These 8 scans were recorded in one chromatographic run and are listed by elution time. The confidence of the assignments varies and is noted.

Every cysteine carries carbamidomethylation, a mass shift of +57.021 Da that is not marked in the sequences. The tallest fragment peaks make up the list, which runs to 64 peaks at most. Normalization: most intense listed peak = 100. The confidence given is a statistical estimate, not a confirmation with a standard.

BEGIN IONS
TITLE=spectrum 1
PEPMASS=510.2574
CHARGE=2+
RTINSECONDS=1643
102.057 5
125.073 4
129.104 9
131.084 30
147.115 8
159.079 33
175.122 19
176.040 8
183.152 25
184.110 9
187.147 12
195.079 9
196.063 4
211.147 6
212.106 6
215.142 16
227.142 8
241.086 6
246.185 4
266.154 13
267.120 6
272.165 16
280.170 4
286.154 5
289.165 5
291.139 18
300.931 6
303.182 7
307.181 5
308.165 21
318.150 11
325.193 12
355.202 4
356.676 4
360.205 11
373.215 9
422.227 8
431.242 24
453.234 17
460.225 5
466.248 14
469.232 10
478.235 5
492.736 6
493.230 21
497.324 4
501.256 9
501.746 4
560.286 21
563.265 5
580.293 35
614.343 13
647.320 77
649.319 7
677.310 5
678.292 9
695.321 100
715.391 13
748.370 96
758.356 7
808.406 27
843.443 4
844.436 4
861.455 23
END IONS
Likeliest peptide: NPIN[Deamidated]NYQR
ID confidence: almost certain, 98%
Alternatives: none close
Error: +16.7 ppm | Cleavages seen: 7 of 7
Ions assigned:
  175.122 y1
  184.110 a2
  195.079 b2-NH3
  212.106 b2
  286.154 y2-NH3
  303.182 y2
  307.181 b3-H2O
  308.165 b3-NH3
  325.193 b3
  453.234 y7^2
  466.248 y3
  501.256 parent-H2O^2
  501.746 parent-NH3^2
  563.265 y4-NH3
  580.293 y4
  678.292 y5-NH3
  695.321 y5
  808.406 y6

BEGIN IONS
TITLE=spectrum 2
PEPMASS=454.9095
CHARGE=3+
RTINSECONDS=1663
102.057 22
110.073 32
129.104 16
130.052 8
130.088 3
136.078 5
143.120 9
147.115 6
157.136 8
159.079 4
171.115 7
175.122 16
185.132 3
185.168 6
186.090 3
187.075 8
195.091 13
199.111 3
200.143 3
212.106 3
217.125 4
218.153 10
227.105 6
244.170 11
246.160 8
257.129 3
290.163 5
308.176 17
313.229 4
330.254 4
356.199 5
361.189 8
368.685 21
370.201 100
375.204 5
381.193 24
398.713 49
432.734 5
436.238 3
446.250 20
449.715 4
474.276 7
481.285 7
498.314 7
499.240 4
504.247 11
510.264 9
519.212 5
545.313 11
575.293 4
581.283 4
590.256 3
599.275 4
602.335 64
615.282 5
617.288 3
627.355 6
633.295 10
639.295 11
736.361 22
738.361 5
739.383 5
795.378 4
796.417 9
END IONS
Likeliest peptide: unassigned

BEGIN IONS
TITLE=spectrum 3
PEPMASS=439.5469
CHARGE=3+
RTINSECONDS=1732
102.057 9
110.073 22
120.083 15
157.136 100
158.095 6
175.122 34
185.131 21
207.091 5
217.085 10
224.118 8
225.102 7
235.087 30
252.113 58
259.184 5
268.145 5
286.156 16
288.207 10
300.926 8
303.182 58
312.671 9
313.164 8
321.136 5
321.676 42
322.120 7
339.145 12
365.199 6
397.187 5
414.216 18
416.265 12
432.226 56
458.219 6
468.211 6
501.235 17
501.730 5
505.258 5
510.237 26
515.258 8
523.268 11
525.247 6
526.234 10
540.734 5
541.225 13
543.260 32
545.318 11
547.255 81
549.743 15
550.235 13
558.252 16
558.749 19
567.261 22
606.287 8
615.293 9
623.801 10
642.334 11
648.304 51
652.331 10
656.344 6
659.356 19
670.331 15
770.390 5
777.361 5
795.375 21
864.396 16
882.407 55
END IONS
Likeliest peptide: no peptide assigned

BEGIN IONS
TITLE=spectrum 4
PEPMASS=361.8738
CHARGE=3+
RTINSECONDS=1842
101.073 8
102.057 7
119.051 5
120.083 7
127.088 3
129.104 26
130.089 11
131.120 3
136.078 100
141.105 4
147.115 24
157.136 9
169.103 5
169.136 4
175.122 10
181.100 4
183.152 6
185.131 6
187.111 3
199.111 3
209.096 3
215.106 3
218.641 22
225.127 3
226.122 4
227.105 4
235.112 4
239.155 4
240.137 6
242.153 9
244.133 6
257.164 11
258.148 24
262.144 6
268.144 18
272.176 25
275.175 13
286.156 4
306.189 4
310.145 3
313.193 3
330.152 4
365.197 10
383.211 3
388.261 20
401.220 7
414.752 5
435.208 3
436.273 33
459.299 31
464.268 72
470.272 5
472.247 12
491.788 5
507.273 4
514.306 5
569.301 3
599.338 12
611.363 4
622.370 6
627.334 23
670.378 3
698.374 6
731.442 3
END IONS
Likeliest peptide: KDEVPIEPR picked at isotope +1
ID confidence: highly likely, 90%
Alternatives: none close
Cleavages seen: 6 of 8 | Species: Brochothrix thermosphacta
Ions assigned:
  102.057 imm(E)
  175.122 y1
  226.122 b2-H2O
  227.105 b2-NH3
  244.133 b2
  272.176 y2
  383.211 y3-H2O
  401.220 y3
  472.247 b4
  514.306 y4
  569.301 b5
  611.363 y5

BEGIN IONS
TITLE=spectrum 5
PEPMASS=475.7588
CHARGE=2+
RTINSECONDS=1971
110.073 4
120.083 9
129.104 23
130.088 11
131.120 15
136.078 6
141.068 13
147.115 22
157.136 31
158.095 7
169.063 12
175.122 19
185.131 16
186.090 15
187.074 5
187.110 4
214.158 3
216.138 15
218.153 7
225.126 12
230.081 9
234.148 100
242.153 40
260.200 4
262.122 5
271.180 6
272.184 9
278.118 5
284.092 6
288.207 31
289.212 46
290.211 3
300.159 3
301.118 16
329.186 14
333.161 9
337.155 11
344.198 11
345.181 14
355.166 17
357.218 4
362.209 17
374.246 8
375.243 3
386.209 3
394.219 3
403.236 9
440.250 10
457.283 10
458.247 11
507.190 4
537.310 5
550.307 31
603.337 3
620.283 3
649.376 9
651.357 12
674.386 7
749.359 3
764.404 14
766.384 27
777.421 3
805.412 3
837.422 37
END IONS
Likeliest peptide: IADNYNLK
ID confidence: almost certain, 99%
Alternatives: none close
Error: +17.0 ppm | Cleavages seen: 7 of 7 | Species: Brochothrix thermosphacta | Termini: one end was not made by the enzyme
Ions assigned:
  129.104 y1-H2O
  130.088 y1-NH3
  136.078 imm(Y)
  147.115 y1
  157.136 a2
  185.131 b2
  260.200 y2
  300.159 b3
  301.118 internal ADN
  357.218 y3-NH3
  374.246 y3
  507.190 internal DNYN
  537.310 y4
  651.357 y5
  749.359 y6-NH3
  766.384 y6
  837.422 y7

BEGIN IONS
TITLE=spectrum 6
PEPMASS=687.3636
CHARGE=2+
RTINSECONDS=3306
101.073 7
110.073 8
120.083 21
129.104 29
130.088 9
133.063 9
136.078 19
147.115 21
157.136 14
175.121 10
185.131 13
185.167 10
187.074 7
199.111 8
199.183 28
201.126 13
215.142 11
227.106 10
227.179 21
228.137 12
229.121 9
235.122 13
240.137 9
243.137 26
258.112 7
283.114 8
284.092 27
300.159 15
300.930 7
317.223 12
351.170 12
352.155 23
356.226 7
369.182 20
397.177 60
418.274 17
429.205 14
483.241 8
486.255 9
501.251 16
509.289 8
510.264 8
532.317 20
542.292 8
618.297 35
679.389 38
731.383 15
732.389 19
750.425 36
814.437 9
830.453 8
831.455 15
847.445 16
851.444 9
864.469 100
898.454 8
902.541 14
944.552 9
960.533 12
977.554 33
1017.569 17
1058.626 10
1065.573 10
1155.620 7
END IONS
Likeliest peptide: N[Ammonia-loss]GELLNAFNTGLK
ID confidence: more likely than not, 70%
Alternatives: another sequence or form (less likely, 30%)
Ions assigned:
  120.083 imm(F)
  129.104 y1-H2O
  130.088 y1-NH3
  147.115 y1
  187.074 internal GE
  199.183 internal LL-CO
  215.142 internal EL-CO
  227.179 internal LL
  228.137 internal LN
  243.137 internal EL
  284.092 b3
  300.159 internal GEL
  317.223 y3
  356.226 internal ELL
  369.182 a4
  397.177 b4
  418.274 y4
  510.264 b5
  532.317 y5
  679.389 y6
  750.425 y7
  847.445 y8-NH3
  864.469 y8
  960.533 y9-NH3
  977.554 y9

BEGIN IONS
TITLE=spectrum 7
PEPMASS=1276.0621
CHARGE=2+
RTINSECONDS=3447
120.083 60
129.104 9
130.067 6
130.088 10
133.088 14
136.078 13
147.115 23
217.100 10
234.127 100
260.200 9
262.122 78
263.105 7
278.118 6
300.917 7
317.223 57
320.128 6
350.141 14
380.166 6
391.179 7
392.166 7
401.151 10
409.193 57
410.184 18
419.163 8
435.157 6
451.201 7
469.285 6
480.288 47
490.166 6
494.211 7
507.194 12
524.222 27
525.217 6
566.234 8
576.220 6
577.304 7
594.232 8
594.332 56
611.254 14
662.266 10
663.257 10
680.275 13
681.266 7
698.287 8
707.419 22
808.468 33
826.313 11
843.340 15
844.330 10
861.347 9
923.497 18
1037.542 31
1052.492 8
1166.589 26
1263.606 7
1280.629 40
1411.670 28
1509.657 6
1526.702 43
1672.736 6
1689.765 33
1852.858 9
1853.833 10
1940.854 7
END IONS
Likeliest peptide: NFFDSSYYDMNENDTLNYGLK picked at isotope +1
ID confidence: almost certain, 99%
Alternatives: none close
Cleavages seen: 19 of 20 | Species: Brochothrix thermosphacta
Ions assigned:
  120.083 imm(F)
  129.104 y1-H2O
  130.088 y1-NH3
  136.078 imm(Y)
  147.115 y1
  234.127 a2
  260.200 y2
  262.122 b2
  263.105 internal FD
  278.118 internal NY
  317.223 y3
  350.141 internal FDS
  391.179 b3-H2O
  392.166 b3-NH3
  409.193 b3
  480.288 y4
  490.166 internal DMNE
  507.194 b4-NH3
  524.222 b4
  577.304 y5-NH3
  594.232 b5-NH3
  594.332 y5
  611.254 b5
  680.275 b6-H2O
  681.266 b6-NH3
  698.287 b6
  707.419 y6
  808.468 y7
  843.340 b7-H2O
  844.330 b7-NH3
  861.347 b7
  923.497 y8
  1037.542 y9
  1166.589 y10
  1263.606 y11-NH3
  1280.629 y11
  1411.670 y12
  1526.702 y13
  1672.736 y14-NH3
  1689.765 y14

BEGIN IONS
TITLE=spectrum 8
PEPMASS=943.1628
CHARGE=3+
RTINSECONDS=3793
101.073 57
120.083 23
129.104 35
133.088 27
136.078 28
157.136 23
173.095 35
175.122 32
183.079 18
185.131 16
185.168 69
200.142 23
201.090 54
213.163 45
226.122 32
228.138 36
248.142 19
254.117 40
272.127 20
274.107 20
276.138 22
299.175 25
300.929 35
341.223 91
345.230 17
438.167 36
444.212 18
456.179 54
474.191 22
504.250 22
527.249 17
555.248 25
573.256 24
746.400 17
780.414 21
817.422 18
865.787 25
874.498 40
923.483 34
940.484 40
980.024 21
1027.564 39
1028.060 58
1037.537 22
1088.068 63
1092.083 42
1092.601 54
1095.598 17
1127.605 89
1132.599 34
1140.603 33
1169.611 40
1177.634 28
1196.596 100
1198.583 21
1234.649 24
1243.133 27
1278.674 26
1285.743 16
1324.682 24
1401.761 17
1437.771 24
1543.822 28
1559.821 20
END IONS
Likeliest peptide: EAASDVAEGADFLIIKPAM[Oxidation]AYMDIIR picked at isotope +1
ID confidence: about even, 50%
Alternatives: EAASDVAEGADFLIIKPAMAYM[Oxidation]DIIR picked at isotope +1 (about even, 40%)
Species: Brochothrix thermosphacta
Ions assigned (best match):
  120.083 imm(F)
  136.078 imm(Y)
  173.095 a2
  175.122 y1
  183.079 b2-H2O
  201.090 b2
  254.117 b3-H2O
  272.127 b3
  274.107 internal ASD
  456.179 b5-H2O
  474.191 b5
  555.248 b6-H2O
  573.256 b6
  1027.564 y18^2
  1028.060 y18^2 13C
  1092.083 y19^2
  1095.598 y20-CH4SO^2
  1127.605 y20^2
  1132.599 y10-CH4SO
  1196.596 y10
  1234.649 y22^2
  1324.682 y11
  1437.771 y12

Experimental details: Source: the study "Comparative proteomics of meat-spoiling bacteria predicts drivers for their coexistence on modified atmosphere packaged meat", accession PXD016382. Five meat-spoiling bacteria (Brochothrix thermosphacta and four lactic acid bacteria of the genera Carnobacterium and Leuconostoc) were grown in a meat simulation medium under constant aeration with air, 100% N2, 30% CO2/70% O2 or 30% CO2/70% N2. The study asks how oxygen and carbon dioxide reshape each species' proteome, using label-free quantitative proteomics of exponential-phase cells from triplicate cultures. Cells lysed in 8 M urea by bead beating, reduced (DTT), alkylated (chloroacetamide), trypsin digested, desalted; nanoLC C18 50 min gradient on Q Exactive HF-X, DDA, HCD, positive mode, label-free quantification. Conditions of this sample: material: bacterial cells; medium: meat simulation medium; time: exponential growth phase. The sample was digested using trypsin. Fragment spectra were generated by HCD and measured on Q Exactive HF-X.